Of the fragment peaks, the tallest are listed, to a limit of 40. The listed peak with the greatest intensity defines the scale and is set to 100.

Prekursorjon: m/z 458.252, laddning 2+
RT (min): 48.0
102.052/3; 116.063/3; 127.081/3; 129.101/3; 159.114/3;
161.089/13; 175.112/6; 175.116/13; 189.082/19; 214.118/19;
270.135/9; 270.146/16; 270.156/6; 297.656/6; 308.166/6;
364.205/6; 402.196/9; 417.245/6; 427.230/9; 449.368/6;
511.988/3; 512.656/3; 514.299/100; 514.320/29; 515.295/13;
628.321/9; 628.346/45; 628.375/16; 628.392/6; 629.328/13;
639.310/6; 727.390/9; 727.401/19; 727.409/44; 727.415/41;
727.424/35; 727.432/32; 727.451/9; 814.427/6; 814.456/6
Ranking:
1. TSVNPLER (confidence 99%)
Formula: C38H66N12O14 | Calculated mass: 914.4821 Da | Explained intensity: 45% | Bonds covered: 6 of 7 | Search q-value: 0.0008 | Taxon: Chlamydomonas reinhardtii | Measured neutral mass: 914.489 Da | Order not fixed by the main ion series: L6-E7
Assigned peaks: 175.116 [y1]; 417.245 [y3]; 514.299 [y4]; 628.346 [y5]; 727.409 [y6]; 364.205 [y6²⁺]; 814.456 [y7]; 402.196 [b4]; 270.146 [b3-H2O]; 161.089 [a2]; 214.118 [int. VN]

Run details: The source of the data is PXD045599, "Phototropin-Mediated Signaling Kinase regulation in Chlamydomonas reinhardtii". Sample origin: Chlamydomonas reinhardtii. Digestion of the proteins employed trypsin. The mass spectrometer was TripleTOF 5600.